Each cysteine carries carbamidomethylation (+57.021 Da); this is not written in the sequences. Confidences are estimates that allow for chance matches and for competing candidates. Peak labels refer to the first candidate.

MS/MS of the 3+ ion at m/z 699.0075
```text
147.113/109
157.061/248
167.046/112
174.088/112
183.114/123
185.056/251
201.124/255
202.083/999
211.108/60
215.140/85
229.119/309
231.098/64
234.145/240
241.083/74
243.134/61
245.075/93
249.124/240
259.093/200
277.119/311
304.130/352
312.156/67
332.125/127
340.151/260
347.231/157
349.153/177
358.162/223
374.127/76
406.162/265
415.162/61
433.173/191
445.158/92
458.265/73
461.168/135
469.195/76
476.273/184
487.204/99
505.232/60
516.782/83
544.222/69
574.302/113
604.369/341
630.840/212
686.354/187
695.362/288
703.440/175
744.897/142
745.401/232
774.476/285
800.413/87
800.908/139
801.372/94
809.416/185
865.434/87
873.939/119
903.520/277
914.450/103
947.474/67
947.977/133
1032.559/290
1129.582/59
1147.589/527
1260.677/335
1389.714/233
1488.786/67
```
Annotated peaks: 202.083 b2 | 1147.589 y10 | 604.369 y5 | 1260.677 y11 | 277.119 internal FE | 229.119 internal EV | 1032.559 y9 | 695.362 y12²⁺ | 774.476 y7 | 903.520 y8 | 406.162 internal FEE | 340.151 internal EEV-H2O | 201.124 internal LS | 185.056 b2-NH3 | 234.145 y2 | 249.124 internal FE-CO | 1389.714 y12 | 745.401 y13²⁺+i | 358.162 internal EEV | 630.840 y11²⁺ | 259.093 internal EE | 686.354 y12-H2O²⁺ | 809.416 y14²⁺ | 476.273 y4 | 349.153 b3 | 703.440 y6 | 347.231 y3 | 744.897 y13²⁺ | 800.908 y14-NH3²⁺ | 461.168 b4-NH3 | 947.977 y16²⁺+i | 332.125 b3-NH3 | 183.114 internal LS-H2O | 873.939 y15²⁺ | 574.302 y10²⁺ | 174.088 a2 | 147.113 y1 | 487.204 internal EEVE | 801.372 b14-H2O²⁺ | 445.158 internal DEEA | 800.413 y14-H2O²⁺ | 865.434 y15-NH3²⁺ | 215.140 internal EL-CO | 516.782 y9²⁺ | 241.083 internal EE-H2O | 458.265 y4-H2O | 947.474 y16²⁺ | 1488.786 y13 | 231.098 internal EE-CO | 243.134 internal EL | 505.232 internal FEEV | 211.108 internal EV-H2O | 1129.582 y10-H2O
ID: SNFEEVELDEEAVKELSK (0.99)
Mass error: +0.1 ppm; Matched intensity: 87%; Backbone bonds with an ion: 16 of 17; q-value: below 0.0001; Organism: Gibberella zeae; Observed mass: 2094.001 Da; Order taken from the database: S1-N2

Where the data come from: This one is from Fusarium graminearum. Recorded for this sample: extract: stress granule-enriched fraction. Digestion enzyme: trypsin. The instrument was Q Exactive.